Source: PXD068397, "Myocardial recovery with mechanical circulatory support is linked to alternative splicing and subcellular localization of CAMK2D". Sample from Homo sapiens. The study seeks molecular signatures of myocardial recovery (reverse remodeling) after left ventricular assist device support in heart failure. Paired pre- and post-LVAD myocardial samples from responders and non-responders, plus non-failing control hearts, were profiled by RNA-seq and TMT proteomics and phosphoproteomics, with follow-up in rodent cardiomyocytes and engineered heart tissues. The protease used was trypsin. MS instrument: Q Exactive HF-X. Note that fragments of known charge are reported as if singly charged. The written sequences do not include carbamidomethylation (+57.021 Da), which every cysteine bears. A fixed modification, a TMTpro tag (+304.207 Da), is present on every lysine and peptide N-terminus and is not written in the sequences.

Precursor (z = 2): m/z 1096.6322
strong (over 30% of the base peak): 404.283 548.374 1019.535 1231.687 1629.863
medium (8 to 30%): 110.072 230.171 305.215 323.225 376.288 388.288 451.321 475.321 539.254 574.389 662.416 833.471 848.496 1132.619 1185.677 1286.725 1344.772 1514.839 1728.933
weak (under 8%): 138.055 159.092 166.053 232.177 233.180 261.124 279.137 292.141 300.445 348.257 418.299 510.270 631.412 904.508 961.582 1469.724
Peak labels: 159.09 -> immonium W | 305.22 -> tag ion | 376.29 -> a1 | 404.28 -> b1 | 451.32 -> y1 | 475.32 -> b2 | 548.37 -> y2 | 574.39 -> b3 | 631.41 -> b4 | 662.42 -> y3 | 833.47 -> b6 | 848.50 -> y4 | 904.51 -> b7 | 961.58 -> y5 | 1019.54 -> b8 | 1132.62 -> b9 | 1231.69 -> b10 | 1344.77 -> b11
Best match: VAVGSDADLVIWNPK
Probability: 99%
PTMs: only the fixed ones | Molecular formula: C88[13C]14H164N20[15N]4O28 | Monoisotopic mass: 2191.2498 Da | Precursor error: +0.0 ppm | Intensity explained: 67% | Organism: Homo sapiens | Measured neutral mass: 2191.250 Da | Stretches of unproven order: S5-D6